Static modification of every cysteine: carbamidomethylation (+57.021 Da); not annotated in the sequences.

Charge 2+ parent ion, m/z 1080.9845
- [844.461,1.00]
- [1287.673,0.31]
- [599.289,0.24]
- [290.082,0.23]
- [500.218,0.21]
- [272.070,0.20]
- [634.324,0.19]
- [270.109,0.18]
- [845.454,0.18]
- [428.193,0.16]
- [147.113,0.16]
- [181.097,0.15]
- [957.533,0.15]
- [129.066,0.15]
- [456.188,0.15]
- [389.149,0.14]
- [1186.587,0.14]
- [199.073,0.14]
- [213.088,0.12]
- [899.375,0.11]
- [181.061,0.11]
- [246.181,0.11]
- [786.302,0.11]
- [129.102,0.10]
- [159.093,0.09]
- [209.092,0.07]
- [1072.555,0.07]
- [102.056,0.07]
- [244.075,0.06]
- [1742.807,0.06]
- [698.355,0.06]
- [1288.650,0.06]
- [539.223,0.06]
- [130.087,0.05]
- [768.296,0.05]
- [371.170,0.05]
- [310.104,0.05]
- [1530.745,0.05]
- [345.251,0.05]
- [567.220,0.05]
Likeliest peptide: ECEPDGWTNDIPICEVVK
Match confidence: 99%
Calculated mass: 2159.9504 Da
Bond coverage: 10 of 17
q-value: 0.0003
Neutral mass: 2159.954 Da
Residues the ladder does not order: E1-C2, E3-D5, G6-W7, T8-N9, P12-I13, C14-E15
Labelled peaks:
- y7, 844.461
- y11, 1287.673
- int. PICEV, 599.289
- b2, 290.082
- int. PICE, 500.218
- b2-H2O, 272.070
- y5, 634.324
- int. PDG, 270.109
- y1, 147.113
- y8, 957.533
- int. PDGW, 456.188
- int. CEV, 389.149
- int. PD, 213.088
- y2, 246.181
- y1-H2O, 129.102
- immonium W, 159.093
- y9, 1072.555
- a1, 102.056
- int. PICEVV, 698.355
- y1-NH3, 130.087
- y13, 1530.745
- y3, 345.251

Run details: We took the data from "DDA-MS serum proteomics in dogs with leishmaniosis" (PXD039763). The biological material was derived from Canis lupus familiaris. Experimental condition: material: serum; extract: SCX elution 100 mM NH4HCO3. Cleaved with trypsin. Recorded on Q Exactive.